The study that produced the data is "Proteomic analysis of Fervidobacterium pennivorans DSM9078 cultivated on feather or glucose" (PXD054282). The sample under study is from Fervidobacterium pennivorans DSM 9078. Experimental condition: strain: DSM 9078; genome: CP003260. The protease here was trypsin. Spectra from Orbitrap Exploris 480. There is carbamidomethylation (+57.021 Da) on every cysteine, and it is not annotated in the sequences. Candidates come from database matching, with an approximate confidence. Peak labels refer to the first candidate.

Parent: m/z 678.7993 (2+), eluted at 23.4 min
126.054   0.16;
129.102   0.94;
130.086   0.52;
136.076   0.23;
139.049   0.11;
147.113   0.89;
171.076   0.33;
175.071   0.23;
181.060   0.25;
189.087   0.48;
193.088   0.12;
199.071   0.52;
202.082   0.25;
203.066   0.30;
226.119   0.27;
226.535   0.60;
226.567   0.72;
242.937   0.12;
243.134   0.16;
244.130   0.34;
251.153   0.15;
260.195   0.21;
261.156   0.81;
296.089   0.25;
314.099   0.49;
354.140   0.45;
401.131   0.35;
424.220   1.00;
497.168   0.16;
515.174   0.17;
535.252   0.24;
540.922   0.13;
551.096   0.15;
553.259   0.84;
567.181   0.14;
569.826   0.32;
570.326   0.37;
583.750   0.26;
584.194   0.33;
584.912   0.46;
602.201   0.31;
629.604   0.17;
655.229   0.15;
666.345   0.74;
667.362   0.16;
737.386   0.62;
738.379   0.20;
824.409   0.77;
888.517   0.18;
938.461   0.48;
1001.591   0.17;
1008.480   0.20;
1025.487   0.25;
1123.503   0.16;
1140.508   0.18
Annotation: 147.113 = y1, 261.156 = y2, 424.220 = y3, 553.259 = y4, 666.345 = y5, 737.386 = y6, 824.409 = y7, 938.461 = y8, 1025.487 = y9, 1140.508 = y10, 129.102 = y1-H2O, 130.086 = y1-NH3, 244.130 = y2-NH3, 535.252 = y4-H2O, 1008.480 = y9-NH3, 1123.503 = y10-NH3, 199.071 = b2-H2O, 314.099 = b3-H2O, 401.131 = b4-H2O, 515.174 = b5-H2O, 602.201 = b6-H2O, 189.087 = a2, 175.071 = internal SD-CO, 202.082 = internal SN, 203.066 = internal SD, 243.134 = internal LE, 136.076 = immonium Y
Potential peptides: {"ESDSNSALEYNK": "almost certain, 99%"}
Elemental formula: C55H85N15O25
Intensity explained: 64%
Backbone bonds with an ion: 10 of 11
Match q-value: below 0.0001
Protein's organism: Fervidobacterium pennivorans
Peptide ends: one end was not made by the enzyme
Order taken from the database: E1-S2